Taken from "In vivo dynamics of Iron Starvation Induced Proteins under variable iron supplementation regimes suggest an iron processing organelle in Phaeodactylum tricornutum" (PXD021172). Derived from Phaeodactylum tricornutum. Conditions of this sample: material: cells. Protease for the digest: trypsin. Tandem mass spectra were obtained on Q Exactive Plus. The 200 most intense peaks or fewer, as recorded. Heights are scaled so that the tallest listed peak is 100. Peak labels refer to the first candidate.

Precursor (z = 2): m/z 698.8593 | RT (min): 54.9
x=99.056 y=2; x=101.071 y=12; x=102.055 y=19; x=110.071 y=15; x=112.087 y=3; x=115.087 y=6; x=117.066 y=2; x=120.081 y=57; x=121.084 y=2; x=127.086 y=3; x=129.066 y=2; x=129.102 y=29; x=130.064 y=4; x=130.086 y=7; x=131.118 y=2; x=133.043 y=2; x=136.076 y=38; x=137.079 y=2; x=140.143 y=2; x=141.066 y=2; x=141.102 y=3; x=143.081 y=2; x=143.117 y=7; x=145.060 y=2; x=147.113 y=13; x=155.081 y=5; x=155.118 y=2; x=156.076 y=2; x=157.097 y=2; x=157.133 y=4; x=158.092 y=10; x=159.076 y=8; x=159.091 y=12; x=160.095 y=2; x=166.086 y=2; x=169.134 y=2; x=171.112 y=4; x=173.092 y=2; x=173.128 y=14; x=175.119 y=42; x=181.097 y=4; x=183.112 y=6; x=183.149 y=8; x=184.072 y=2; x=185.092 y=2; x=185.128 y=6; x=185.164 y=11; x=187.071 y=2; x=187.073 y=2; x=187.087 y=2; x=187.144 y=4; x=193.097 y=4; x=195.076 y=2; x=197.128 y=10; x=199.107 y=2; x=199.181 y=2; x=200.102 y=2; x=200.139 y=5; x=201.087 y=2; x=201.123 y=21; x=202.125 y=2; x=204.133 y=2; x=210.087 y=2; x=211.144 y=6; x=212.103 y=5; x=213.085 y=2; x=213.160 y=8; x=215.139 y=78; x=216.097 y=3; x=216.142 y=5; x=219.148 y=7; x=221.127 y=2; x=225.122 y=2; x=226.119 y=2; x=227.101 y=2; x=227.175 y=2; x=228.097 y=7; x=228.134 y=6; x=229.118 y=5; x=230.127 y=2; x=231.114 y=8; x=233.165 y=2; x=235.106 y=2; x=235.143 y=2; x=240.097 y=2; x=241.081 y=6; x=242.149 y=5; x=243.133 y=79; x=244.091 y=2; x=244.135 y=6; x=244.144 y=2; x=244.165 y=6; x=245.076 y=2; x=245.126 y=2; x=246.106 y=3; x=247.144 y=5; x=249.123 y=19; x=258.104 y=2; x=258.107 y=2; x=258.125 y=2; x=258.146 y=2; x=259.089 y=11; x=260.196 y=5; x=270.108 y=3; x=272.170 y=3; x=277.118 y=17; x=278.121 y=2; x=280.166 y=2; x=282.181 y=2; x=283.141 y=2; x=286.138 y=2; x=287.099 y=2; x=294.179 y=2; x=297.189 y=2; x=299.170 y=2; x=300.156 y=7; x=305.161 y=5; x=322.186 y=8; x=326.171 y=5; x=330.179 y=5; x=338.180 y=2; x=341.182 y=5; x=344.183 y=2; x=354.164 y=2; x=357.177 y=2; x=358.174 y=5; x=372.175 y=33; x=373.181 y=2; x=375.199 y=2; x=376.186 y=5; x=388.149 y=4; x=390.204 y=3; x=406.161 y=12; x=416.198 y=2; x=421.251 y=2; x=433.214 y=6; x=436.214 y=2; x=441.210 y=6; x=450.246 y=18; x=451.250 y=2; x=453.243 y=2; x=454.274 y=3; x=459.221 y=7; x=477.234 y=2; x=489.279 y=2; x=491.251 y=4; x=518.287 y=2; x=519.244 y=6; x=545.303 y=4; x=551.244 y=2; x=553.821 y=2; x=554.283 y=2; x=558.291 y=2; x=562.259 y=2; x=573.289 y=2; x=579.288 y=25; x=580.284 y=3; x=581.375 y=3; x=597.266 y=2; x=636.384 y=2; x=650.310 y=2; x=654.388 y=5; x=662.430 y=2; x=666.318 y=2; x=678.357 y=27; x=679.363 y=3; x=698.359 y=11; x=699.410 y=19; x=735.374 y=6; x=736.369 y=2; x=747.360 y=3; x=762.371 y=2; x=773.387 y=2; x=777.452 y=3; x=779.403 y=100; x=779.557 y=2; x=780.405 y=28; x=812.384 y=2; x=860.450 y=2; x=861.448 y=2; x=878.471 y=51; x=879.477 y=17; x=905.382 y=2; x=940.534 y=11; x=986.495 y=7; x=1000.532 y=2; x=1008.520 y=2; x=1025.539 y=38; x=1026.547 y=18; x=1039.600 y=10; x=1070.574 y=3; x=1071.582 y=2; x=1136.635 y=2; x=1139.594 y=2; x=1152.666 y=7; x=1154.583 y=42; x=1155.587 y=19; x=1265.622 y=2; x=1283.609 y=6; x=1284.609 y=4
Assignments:
m/z 175.119: y1
m/z 322.186: y2
m/z 450.246: y3
m/z 579.288: y4
m/z 678.357: y5
m/z 779.403: y6
m/z 390.204: y6^2
m/z 878.471: y7
m/z 1025.539: y8
m/z 1154.583: y9
m/z 243.133: b2
m/z 372.175: b3
m/z 519.244: b4
m/z 158.092: y1-NH3
m/z 305.161: y2-NH3
m/z 433.214: y3-NH3
m/z 562.259: y4-NH3
m/z 762.371: y6-NH3
m/z 1008.520: y8-NH3
m/z 1265.622: y10-H2O
m/z 225.122: b2-H2O
m/z 354.164: b3-H2O
m/z 215.139: a2
m/z 344.183: a3
m/z 491.251: a4
m/z 173.128: int(VT-CO)
m/z 183.112: int(VT-H2O)
m/z 201.123: int(VT)
m/z 219.148: int(FV-CO)
m/z 229.118: int(VE)
m/z 240.097: int(EQ-H2O)
m/z 247.144: int(FV)
m/z 249.123: int(EF-CO)
m/z 258.107: int(EQ)
m/z 277.118: int(EF)
m/z 357.177: int(VEQ)
m/z 358.174: int(EFV-H2O)
m/z 376.186: int(EFV)
m/z 388.149: int(EEF-H2O)
m/z 406.161: int(EEF)
m/z 477.234: int(EFVT)
m/z 101.071: immonium Q
m/z 102.055: immonium E
m/z 112.087: immonium R-NH3
m/z 120.081: immonium F
m/z 121.084: immonium F 13C
m/z 202.125: int(VT) 13C
m/z 216.142: a2 13C
m/z 244.135: b2 13C
m/z 278.121: int(EF) 13C
m/z 373.181: b3 13C
m/z 451.250: y3 13C
m/z 679.363: y5 13C
m/z 780.405: y6 13C
m/z 879.477: y7 13C
m/z 1026.547: y8 13C
m/z 1155.587: y9 13C
Ranking:
1. LEEFVTVEQFR 0.99
Modified residues: none; Theoretical neutral mass: 1395.7034 Da; Bonds covered: 9 of 10; Protein: EF-hand domain-containing protein (PTTT1_LOCUS53768, A0A8J9X9B1); Position in protein: 148-158; Organism: Phaeodactylum tricornutum; Residues whose order the peaks leave open: L1-E2